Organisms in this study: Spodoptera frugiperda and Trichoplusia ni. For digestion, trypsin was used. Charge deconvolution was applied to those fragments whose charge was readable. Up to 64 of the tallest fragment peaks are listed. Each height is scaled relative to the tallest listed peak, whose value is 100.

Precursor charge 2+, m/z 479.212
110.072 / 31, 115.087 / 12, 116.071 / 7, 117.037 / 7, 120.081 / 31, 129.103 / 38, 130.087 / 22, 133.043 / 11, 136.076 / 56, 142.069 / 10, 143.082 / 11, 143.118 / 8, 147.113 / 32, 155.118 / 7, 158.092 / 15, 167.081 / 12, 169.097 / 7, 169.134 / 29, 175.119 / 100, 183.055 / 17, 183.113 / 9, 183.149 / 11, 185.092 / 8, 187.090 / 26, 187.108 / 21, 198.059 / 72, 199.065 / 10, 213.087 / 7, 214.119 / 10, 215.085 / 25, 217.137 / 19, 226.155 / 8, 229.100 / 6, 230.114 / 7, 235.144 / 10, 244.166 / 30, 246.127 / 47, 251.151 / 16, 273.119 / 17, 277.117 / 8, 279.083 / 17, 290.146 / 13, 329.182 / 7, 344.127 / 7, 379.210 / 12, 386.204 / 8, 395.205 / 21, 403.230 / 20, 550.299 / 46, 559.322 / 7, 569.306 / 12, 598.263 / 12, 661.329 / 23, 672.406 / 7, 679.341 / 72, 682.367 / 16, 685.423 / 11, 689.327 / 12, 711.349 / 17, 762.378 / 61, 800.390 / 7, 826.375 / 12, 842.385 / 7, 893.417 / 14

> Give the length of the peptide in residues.
The peptide is 7 residues long.

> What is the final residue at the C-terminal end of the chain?
R (arginine).

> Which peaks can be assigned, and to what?
- 120.08: imm. F
- 158.09: y1-17
- 175.12: y1
- 215.09: b2-64
- 273.12: y2-17
- 279.08: b2
- 290.15: y2
- 344.13: b3-64
- 386.20: y3-17
- 403.23: y3
- 550.30: y4
- 661.33: y5-18
- 679.34: y5
- 762.38: y6-64
- 826.38: y6

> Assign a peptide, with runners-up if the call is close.
MM[Oxidation]EFLDR, probability 90%; or M[Oxidation]MEFLDR, probability 5%
The fragments leave the site open.

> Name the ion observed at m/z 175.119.
Peak m/z 175.119 -> y1: the last residue (R), charge 1+.

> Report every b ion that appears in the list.
b2.

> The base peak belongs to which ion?
That's y1 at m/z 175.119, in other words the last residue (R), charge 1+.